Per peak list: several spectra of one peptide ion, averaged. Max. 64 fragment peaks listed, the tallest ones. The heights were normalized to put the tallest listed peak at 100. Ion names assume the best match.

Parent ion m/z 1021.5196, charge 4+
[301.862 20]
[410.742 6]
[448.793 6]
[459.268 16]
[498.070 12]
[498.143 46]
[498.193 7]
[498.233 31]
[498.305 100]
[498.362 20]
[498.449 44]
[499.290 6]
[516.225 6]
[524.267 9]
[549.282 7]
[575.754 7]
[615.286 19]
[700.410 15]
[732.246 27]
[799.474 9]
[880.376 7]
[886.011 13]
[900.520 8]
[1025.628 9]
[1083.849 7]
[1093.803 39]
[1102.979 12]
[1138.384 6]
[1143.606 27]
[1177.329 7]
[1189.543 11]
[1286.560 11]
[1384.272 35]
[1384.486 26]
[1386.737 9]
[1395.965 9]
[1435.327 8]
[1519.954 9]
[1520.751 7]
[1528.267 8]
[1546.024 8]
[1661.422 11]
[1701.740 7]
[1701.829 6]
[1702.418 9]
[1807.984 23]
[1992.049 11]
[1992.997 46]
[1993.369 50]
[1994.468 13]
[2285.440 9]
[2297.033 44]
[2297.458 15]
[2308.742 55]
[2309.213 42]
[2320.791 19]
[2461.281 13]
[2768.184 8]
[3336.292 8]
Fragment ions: 459.268 (y4); 700.410 (y6); 799.474 (y7); 900.520 (y8); 1143.606 (y10); 1386.737 (y13); 499.290 (b6); 1528.267 (b32 2+); 1807.984 (b19-H2O)
Leading candidate: ALAAATTVN[Deamidated]GGTVHFKGEVVNAAC[Carbamidomethyl]AVDAGSVDQTVQLGQVR 50% / ALAAATTVNGGTVHFKGEVVN[Deamidated]AAC[Carbamidomethyl]AVDAGSVDQTVQLGQVR 10%

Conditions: Taxonomy: Escherichia coli. Fragmentation | HCD.